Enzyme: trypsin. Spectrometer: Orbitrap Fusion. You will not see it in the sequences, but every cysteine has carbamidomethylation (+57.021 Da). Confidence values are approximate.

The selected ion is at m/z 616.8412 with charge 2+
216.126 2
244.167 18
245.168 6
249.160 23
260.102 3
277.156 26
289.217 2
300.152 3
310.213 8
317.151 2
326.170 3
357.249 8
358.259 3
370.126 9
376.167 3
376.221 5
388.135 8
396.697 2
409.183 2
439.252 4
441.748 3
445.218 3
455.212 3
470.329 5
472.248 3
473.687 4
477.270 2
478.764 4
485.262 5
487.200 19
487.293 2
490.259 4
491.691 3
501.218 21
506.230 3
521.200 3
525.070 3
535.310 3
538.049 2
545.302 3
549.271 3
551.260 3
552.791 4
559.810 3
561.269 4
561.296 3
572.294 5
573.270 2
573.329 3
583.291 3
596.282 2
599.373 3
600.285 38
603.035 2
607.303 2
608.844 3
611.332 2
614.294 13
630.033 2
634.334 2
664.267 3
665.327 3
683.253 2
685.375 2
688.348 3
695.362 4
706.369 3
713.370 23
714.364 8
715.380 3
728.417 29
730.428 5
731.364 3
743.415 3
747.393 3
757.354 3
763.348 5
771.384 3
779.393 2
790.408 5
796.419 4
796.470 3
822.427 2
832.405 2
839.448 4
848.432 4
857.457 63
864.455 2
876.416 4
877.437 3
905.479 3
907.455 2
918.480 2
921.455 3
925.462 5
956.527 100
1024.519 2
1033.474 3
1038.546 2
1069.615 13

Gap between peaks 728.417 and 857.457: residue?
It works out to 129.040, which fits glutamate (E) (residue mass 129.043).

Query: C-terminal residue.
Lysine, symbol K.

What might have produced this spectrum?
YLVEEEIIPK 99%

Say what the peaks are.
y2	244.17
a2	249.16
b2	277.16
y3	357.25
internal EEE-H2O	370.13
b3	376.22
internal EEE	388.14
y4	470.33
y8^2+	478.76
internal EEII	485.26
internal VEEE	487.20
internal EEEI	501.22
y9^2+	535.31
y5	599.37
y6	728.42
b6	763.35
y7-H2O	839.45
y7	857.46
y8	956.53
y9	1069.62

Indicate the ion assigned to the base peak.
Identity of m/z 956.527: y8 - the last 8 residues (VEEEIIPK), charge 1+.

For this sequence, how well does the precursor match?
Computed m/z 616.8423, giving -1.7 ppm error.

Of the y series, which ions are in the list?
y2, y3, y4, y5, y6, y7, y8 and y9.

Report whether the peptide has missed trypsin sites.
None present.